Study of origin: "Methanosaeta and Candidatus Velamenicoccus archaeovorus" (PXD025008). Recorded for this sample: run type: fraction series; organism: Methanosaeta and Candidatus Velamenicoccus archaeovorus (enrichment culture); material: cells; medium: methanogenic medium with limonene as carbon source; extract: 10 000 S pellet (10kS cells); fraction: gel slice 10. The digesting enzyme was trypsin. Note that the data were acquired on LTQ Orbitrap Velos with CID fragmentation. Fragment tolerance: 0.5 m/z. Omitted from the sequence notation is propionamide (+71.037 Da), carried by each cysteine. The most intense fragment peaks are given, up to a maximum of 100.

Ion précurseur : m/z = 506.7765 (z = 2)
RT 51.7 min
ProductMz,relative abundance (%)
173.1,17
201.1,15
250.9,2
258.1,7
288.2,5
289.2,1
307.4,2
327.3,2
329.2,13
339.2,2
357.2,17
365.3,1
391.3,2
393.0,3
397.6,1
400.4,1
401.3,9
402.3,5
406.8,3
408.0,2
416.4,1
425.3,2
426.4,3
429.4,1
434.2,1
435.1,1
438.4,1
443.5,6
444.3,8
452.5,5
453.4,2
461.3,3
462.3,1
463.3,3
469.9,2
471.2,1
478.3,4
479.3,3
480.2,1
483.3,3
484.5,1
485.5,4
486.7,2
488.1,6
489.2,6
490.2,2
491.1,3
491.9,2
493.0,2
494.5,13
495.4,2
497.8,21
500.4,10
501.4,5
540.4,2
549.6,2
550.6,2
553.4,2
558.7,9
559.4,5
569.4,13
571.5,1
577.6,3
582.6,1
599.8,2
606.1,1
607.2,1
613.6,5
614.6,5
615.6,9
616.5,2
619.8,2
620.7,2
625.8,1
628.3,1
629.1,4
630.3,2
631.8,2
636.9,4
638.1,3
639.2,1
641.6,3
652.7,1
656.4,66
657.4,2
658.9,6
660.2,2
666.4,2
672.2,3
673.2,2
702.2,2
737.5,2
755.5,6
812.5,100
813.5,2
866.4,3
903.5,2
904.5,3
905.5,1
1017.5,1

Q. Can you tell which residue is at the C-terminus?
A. Lysine (K)

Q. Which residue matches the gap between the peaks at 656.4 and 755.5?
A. Subtraction gives 99.1, which matches the residue mass of valine (V) (99.1).

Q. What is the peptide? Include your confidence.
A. SLGVSGFFAK [0.99]

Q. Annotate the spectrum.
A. a2 = 173.1, b2 = 201.1, b4 = 357.2, y8^2 = 406.8, b5 = 444.3, y9^2 = 463.3, b6-H2O = 483.3, b6-H2O isotope = 484.5, y4-H2O = 494.5, y4-H2O isotope = 495.4, p-H2O^2 = 497.8, y5 = 569.4, y6 = 656.4, y6 isotope = 657.4, y7-H2O = 737.5, y7 = 755.5, y8 = 812.5, y8 isotope = 813.5, b9 = 866.4

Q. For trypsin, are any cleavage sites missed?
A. There are none.